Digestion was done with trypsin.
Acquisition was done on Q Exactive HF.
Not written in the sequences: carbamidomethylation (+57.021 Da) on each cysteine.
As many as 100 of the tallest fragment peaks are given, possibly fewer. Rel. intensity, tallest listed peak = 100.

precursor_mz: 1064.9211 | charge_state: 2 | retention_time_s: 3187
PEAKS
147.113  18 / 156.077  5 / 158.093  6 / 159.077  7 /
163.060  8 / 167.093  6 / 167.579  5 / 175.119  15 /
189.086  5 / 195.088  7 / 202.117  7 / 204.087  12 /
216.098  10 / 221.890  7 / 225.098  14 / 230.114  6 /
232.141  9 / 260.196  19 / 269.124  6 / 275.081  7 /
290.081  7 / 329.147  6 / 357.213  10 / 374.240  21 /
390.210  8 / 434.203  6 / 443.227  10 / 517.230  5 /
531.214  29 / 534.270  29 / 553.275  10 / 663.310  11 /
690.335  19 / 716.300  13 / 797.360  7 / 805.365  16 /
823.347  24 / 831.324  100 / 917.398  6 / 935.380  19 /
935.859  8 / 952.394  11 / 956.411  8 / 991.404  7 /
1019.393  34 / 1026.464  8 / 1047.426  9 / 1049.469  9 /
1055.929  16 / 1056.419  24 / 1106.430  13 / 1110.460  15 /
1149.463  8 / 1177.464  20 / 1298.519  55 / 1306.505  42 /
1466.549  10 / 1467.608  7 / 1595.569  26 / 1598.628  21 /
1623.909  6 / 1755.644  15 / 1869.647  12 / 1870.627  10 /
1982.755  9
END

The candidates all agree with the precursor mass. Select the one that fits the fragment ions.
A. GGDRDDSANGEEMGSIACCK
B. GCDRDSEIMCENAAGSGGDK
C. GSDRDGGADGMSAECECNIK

C, peptide GSDRDGGADGMSAECECNIK. The b and y ions that match come to 2 for A, 3 for B and 22 for C.

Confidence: 99%
Marked peaks:
147.113 y1
159.077 internal SA
260.196 y2
275.081 internal CN
290.081 internal EC
357.213 y3-NH3
374.240 y3
531.214 b5
534.270 y4
663.310 y5
716.300 b8
823.347 y6
831.324 b9
935.380 y17^2
952.394 y7
1019.393 b11
1055.929 prec-H2O^2
1056.419 prec-NH3^2
1106.430 b12
1110.460 y9
1149.463 a13
1177.464 b13
1298.519 y11
1306.505 b14
1466.549 b15
1595.569 b16
1598.628 y15
1869.647 b18
1982.755 b19